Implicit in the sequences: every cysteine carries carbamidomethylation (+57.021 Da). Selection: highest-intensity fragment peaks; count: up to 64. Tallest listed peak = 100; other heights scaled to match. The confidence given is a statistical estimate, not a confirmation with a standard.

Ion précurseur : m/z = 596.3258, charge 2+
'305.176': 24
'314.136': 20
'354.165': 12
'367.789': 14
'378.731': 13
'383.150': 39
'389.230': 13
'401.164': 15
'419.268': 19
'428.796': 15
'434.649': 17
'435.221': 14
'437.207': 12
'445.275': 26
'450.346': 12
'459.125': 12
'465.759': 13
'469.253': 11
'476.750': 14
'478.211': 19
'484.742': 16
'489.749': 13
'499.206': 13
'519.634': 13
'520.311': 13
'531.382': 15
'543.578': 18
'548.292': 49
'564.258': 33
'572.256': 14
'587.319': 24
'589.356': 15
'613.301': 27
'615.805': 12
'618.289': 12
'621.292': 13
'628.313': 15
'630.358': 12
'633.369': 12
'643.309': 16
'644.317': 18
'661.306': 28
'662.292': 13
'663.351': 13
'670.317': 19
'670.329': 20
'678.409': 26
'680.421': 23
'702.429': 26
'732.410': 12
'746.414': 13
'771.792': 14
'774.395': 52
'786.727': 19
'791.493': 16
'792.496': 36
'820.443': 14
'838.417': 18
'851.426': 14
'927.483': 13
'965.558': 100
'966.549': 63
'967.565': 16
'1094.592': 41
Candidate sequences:
- PESSLFIIASK, probability 99%
Modified residues: none | Elemental formula: C55H90N12O17 | Bonds covered: 8 of 10 | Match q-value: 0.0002 | Precursor neutral mass: 1190.637 Da | Order taken from the database: A9-K11
Explained peaks:
y9 965.558
b7 774.395
y10 1094.592
b4-H2O 383.150
b6 661.306
y6 678.409
int. FIIA 445.275
p-H2O++ 587.319
y3 305.176
b3 314.136
y7 791.493
b6-H2O 643.309
b4 401.164
int. SSLF 435.221

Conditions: Recorded for this sample: organism: Macaca fascicularis; material: sperm. Proteolytic enzyme: trypsin. The mass spectrometer was timsTOF Pro.